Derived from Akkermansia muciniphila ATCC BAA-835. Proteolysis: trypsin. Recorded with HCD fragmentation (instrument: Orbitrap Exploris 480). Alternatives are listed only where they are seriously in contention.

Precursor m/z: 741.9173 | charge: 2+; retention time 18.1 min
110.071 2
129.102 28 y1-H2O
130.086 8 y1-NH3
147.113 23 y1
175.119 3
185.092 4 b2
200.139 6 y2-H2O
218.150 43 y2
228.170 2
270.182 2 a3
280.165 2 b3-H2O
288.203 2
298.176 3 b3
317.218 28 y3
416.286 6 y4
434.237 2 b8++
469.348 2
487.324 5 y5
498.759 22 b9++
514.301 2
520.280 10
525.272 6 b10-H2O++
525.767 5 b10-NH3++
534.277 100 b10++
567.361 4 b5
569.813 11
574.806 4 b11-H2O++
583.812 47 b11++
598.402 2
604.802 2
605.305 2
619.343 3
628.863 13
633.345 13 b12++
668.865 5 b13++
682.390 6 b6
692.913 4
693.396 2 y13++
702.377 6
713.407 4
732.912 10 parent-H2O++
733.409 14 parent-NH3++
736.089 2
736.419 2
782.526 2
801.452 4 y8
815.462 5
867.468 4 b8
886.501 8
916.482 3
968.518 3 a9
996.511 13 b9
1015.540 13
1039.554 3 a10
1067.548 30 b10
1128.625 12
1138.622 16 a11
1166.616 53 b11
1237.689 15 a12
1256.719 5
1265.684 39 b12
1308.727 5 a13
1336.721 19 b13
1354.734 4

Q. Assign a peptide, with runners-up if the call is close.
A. PSILRDGQEAVVAK (0.99)

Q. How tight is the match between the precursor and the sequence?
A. Against the calculated m/z of 741.9174, the error is -0.1 ppm.